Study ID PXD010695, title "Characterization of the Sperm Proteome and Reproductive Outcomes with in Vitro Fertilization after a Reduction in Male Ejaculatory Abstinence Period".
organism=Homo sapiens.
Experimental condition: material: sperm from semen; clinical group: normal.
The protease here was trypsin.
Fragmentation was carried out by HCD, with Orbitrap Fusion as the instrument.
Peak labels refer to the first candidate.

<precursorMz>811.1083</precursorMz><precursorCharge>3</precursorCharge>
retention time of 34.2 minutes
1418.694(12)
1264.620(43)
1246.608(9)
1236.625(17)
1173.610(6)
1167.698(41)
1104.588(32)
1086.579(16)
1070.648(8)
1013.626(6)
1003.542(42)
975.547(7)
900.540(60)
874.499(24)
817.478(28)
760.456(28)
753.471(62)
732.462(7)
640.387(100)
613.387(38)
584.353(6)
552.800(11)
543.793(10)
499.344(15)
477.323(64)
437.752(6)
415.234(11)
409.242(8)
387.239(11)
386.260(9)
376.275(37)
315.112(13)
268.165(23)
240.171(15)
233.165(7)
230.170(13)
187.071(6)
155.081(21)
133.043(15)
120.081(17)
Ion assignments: [(376.28, "y_1 +K[TMT6plex]"), (477.32, "y_2 +T"), (640.39, "y_3 +Y"), (753.47, "y_4 +L"), (900.54, "y_5 +F"), (1013.63, "y_6 +L"), (1070.65, "y_7 +G"), (1167.70, "y_8 +P"), (584.35, "y_8 2+"), (386.26, "b_2 +[TMT6plex]-GV"), (499.34, "b_3 +L"), (613.39, "b_4 +N"), (760.46, "b_5 +F"), (817.48, "b_6 +G"), (874.50, "b_7 +G"), (1003.54, "b_8 +E"), (1104.59, "b_9 +T"), (1264.62, "b_10 +C[Carbamidomethyl]"), (1418.69, "b_12 +PG"), (1086.58, "b_9-H2O"), (1246.61, "b_10-H2O"), (732.46, "a_5"), (975.55, "a_8"), (1236.63, "a_10"), (155.08, "int PG"), (187.07, "int GE"), (268.17, "int PGL"), (315.11, "int C[Carbamidomethyl]PG"), (415.23, "int PGLF"), (120.08, "immonium F"), (133.04, "immonium C(cam)"), (230.17, "cleaved tag")]
Suggested sequence: [TMT6plex]-GVLNFGGETC[Carbamidomethyl]PGLFLYTK[TMT6plex]
P(correct): 99%
Other possibilities: none
Calculated monoisotopic mass: 2430.3023 Da | Cleavages seen: 16 of 17 | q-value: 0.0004 | Species: Homo sapiens